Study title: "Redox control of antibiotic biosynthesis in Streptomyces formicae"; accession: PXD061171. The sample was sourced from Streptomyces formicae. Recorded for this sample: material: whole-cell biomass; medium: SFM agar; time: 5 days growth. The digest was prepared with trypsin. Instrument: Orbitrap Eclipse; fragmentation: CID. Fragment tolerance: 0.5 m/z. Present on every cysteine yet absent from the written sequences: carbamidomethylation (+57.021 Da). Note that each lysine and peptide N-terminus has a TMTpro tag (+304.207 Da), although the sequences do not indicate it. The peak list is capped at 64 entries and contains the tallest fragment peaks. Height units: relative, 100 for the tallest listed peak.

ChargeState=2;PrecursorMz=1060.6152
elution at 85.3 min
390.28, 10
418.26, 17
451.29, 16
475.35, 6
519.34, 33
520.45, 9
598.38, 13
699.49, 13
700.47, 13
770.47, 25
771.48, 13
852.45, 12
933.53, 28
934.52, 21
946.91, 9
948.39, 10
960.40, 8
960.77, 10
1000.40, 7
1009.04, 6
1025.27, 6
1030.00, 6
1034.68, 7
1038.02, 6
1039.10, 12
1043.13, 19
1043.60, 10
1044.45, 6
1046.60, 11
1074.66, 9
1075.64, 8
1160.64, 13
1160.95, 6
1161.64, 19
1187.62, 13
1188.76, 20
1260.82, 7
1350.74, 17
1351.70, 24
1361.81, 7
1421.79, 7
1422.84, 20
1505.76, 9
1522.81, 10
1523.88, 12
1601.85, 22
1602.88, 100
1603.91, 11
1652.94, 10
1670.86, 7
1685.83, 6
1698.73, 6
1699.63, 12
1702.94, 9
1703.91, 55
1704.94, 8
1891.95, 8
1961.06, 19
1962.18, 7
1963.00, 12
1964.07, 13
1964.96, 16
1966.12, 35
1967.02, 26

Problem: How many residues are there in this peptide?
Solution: Length: 14 residues.

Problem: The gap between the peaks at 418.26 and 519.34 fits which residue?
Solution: The distance between the peaks is 101.08, which fits the residue mass of threonine (T), 101.05.

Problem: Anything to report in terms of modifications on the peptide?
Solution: No, none.

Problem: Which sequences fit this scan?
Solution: ITPGSTVNIYATFK
Confidence: 99%

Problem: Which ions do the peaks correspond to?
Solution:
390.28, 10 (a1)
418.26, 17 (b1)
451.29, 16 (y1)
475.35, 6 (?)
519.34, 33 (b2)
520.45, 9 (b2 isotope)
598.38, 13 (y2 or b3-H2O)
699.49, 13 (y3)
700.47, 13 (?)
770.47, 25 (y4)
771.48, 13 (y4 isotope)
852.45, 12 (y13++)
933.53, 28 (y5)
934.52, 21 (y5 isotope)
946.91, 9 (?)
948.39, 10 (?)
960.40, 8 (?)
960.77, 10 (?)
1000.40, 7 (?)
1009.04, 6 (?)
1025.27, 6 (?)
1030.00, 6 (?)
1034.68, 7 (?)
1038.02, 6 (?)
1039.10, 12 (?)
1043.13, 19 (?)
1043.60, 10 (?)
1044.45, 6 (?)
1046.60, 11 (y6)
1074.66, 9 (b8)
1075.64, 8 (?)
1160.64, 13 (y7)
1160.95, 6 (?)
1161.64, 19 (?)
1187.62, 13 (b9)
1188.76, 20 (?)
1260.82, 7 (?)
1350.74, 17 (b10)
1351.70, 24 (?)
1361.81, 7 (?)
1421.79, 7 (b11)
1422.84, 20 (?)
1505.76, 9 (b12-NH3)
1522.81, 10 (b12)
1523.88, 12 (b12 isotope)
1601.85, 22 (y12)
1602.88, 100 (?)
1603.91, 11 (?)
1652.94, 10 (b13-NH3)
1670.86, 7 (?)
1685.83, 6 (y13-NH3)
1698.73, 6 (?)
1699.63, 12 (?)
1702.94, 9 (y13)
1703.91, 55 (?)
1704.94, 8 (?)
1891.95, 8 (?)
1961.06, 19 (?)
1962.18, 7 (?)
1963.00, 12 (?)
1964.07, 13 (?)
1964.96, 16 (?)
1966.12, 35 (?)
1967.02, 26 (?)

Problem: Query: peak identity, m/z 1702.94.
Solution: That peak, m/z 1702.94, is y13: the last 13 residues (TPGSTVNIYATFK), charge 1+.

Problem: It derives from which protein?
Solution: Uncharacterized protein (KY5_5137, A0A291QFD8), residues 129 to 142.

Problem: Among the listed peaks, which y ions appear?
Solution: y1, y3, y4, y5, y6, y7, y12 and y13.